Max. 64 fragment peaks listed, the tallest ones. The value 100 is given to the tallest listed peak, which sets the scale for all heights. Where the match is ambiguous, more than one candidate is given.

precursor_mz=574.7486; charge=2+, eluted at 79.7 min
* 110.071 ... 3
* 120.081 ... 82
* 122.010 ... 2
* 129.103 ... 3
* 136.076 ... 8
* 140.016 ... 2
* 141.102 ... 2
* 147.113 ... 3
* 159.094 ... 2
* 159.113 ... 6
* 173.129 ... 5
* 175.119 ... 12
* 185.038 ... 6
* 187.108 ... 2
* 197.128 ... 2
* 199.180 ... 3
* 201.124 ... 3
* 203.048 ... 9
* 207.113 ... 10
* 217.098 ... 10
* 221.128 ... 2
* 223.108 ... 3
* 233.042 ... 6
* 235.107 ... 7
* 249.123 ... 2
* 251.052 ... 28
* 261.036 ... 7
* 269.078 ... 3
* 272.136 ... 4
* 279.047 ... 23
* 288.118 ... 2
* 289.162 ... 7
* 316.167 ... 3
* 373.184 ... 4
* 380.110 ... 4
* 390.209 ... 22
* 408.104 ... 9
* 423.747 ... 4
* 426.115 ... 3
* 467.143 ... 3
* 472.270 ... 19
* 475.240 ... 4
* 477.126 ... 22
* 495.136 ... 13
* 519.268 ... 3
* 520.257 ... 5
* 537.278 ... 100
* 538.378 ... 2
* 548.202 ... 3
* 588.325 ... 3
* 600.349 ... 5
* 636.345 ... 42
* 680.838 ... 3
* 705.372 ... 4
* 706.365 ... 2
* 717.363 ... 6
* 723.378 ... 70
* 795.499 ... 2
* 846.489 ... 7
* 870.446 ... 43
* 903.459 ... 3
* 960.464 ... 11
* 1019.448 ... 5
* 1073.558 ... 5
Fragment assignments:
  175.119 y1 +R
  289.162 y2 +N
  390.209 y3 +T
  537.278 y4 +F
  636.345 y5 +V
  723.378 y6 +S
  870.446 y7 +F
  1019.448 y8 +C(mmts)
  279.047 b2 +EC(mmts)
  426.115 b3 +F
  272.136 y2-17
  373.184 y3-17
  519.268 y4-18
  520.257 y4-17
  705.372 y6-18
  261.036 b2-18
  408.104 b3-18
  495.136 b4-18
  251.052 a2
  159.113 internal-SV-28
  187.108 internal-SV
  207.113 internal-FS-28
  217.098 internal-FS-18
  221.128 internal-FT-28
  235.107 internal-FS
  249.123 internal-FT
  120.081 Imm-F
Rank 1: EC(mmts)FSVFTNR, firm
Modifications: methylthio (MMTS) blocking on C2; Monoisotopic mass: 1147.4791 Da; Precursor mass error: +3.1 ppm; Explained intensity: 75%; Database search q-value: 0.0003

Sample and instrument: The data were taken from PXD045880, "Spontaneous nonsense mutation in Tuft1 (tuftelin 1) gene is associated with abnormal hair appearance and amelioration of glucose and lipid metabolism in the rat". The sample comes from Rattus norvegicus. Experimental condition: strain: BXH6 recombinant inbred; material: liver; genotype: Tuft1 nonsense mutant. Digestion enzyme: trypsin. The peptide ions were fragmented by HCD; the mass spectrometer was Orbitrap Exploris 480.